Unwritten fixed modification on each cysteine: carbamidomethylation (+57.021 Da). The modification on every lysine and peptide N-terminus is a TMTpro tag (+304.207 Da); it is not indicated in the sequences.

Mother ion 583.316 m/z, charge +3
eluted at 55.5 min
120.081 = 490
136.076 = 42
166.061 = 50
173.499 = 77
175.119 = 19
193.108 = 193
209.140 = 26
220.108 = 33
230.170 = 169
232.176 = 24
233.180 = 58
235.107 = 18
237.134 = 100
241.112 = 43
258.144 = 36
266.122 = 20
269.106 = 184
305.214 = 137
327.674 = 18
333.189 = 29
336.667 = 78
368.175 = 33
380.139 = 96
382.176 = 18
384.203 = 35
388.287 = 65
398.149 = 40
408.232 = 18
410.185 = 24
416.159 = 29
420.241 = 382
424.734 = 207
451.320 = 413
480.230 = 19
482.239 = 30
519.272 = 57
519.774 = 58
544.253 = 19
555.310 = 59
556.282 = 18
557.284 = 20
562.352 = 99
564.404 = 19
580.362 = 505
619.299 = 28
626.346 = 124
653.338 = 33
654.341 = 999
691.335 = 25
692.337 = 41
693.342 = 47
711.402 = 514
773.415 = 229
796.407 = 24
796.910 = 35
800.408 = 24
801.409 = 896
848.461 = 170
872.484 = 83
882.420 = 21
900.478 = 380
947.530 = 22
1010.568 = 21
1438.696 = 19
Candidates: {"DYAFVHMEK": "very high"}
Modified residues: only the fixed ones
Elemental formula: C68[13C]14H124N14[15N]4O21S
Calculated monoisotopic mass: 1746.9260 Da
Intensity explained: 82%
Bond coverage: 7 of 8
Protein: RNA-binding protein 14 (Rbm14, M0R9Q1)
Protein's organism: Rattus norvegicus
Stretches of unproven order: Y2-A3
Fragment annotation:
y1 451.320
y2 580.362
y3 711.402
y4 848.461
y4²⁺ 424.734
y5 947.530
b1 420.241
b3 654.341
b4 801.409
b5 900.478
b6²⁺ 519.272
y2-H2O 562.352
a2 555.310
a3 626.346
a4 773.415
a5 872.484
internal VH-CO 209.140
internal YA 235.107
internal VH 237.134
internal HM-CO 241.112
internal HM 269.106
internal VHM 368.175
internal HME-H2O 380.139
internal YAF 382.176
internal FVH 384.203
internal HME 398.149
imm. F 120.081
imm. Y 136.076
cleaved tag 305.214
b6²⁺ isotope 519.774

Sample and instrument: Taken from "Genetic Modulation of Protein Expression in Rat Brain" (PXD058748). The sample derives from Rattus norvegicus. Conditions of this sample: material: whole brain. Enzyme used for proteolysis: trypsin. MS instrument: Orbitrap Fusion | fragmentation: HCD.